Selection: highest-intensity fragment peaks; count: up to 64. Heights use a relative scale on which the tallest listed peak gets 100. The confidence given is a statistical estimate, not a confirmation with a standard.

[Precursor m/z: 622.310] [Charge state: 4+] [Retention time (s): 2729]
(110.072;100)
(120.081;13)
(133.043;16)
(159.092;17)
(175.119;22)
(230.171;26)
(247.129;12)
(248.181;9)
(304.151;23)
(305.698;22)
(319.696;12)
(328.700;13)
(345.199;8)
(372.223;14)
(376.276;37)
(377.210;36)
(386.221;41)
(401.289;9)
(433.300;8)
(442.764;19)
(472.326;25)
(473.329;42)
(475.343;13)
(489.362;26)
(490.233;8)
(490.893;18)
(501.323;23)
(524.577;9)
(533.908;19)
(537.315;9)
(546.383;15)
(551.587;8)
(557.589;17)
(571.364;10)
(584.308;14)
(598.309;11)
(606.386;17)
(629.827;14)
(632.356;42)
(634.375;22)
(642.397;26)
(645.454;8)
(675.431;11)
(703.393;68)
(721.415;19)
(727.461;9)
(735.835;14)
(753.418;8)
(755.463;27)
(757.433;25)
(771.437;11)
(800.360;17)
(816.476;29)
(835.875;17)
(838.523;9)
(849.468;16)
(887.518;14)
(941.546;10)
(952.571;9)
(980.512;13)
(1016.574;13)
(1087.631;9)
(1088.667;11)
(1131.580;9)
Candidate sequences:
1) (tmt)-IGTHN(deam)GTFHC(cam)DEALAC(cam)ALLR (confident)
PTMs: a TMT 6/10/11-plex tag on the N-terminus, deamidation on N5, carbamidomethylation on C10 and carbamidomethylation on C16
Elemental formula: C103[13C]4H169N30[15N]O33S2
Calculated mass: 2485.2045 Da
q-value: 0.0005
Order taken from the database: I1-T3, G6-H9
Peak assignments:
110.072 → imm. H
703.393 → y6
632.356 → y5
473.329 → a3
377.210 → b5^2
816.476 → y7
230.171 → whole tag
472.326 → y4
501.323 → b3
175.119 → y1
533.908 → b12^3
490.893 → b11^3
800.360 → b12^2
557.589 → b13^3
835.875 → b13^2
133.043 → imm. C(cam)
735.835 → b11^2
887.518 → y8
120.081 → imm. F
319.696 → b4^2
598.309 → b9^2
1131.580 → y10
401.289 → y3
753.418 → b5

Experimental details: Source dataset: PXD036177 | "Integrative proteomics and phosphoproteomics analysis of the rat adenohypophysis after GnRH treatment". Organism(s): Rattus norvegicus. Experimental condition: material: adenohypophysis; multiplexed conditions: negative control and GnRH (gonadorelin) treated. Digestion: trypsin. These are HCD spectra acquired on Q Exactive HF.